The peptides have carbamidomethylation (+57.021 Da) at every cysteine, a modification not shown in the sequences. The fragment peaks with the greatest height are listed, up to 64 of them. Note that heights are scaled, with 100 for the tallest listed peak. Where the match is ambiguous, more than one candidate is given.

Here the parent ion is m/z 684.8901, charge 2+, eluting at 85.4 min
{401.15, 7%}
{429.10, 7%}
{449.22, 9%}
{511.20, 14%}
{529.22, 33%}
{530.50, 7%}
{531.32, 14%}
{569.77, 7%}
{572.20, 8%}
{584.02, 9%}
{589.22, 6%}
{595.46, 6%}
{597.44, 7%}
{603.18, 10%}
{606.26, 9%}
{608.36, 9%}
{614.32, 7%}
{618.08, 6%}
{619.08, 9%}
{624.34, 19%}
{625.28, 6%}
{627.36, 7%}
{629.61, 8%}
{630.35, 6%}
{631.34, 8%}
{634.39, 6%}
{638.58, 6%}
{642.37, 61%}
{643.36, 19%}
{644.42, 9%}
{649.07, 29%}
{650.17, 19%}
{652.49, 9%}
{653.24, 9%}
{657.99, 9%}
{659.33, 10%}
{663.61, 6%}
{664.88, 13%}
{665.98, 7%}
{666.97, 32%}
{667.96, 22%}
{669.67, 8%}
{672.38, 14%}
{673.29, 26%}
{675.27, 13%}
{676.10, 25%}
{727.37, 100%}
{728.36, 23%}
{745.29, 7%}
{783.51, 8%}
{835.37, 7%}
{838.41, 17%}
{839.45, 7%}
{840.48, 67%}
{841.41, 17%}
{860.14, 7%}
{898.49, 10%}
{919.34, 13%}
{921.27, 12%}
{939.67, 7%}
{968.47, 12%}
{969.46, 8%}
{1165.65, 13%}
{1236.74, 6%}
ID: SSILGALPVDVIAN
How sure: very strong, 99%
Modifications: none
Formula: C61H105N15O20
Theoretical neutral mass: 1367.7660 Da
Intensity explained: 52%
Bonds covered: 7 of 13
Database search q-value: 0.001
Neutral mass: 1367.766 Da
Peak annotations: 401.15 b4; 511.20 b6-H2O; 529.22 b6; 531.32 y5; 614.32 a7; 624.34 b7-H2O; 625.28 b7-H2O isotope; 630.35 y6; 642.37 b7; 643.36 b7 isotope; 676.10 parent-H2O(2+); 727.37 y7; 728.36 y7 isotope; 838.41 b9; 839.45 b9 isotope; 840.48 y8; 841.41 y8 isotope; 968.47 y10; 969.46 y10 isotope; 1165.65 b12; 1236.74 b13

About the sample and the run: The protease used was trypsin. Precursor fragmentation: CID. Fragment m/z values are accurate only to about 0.5.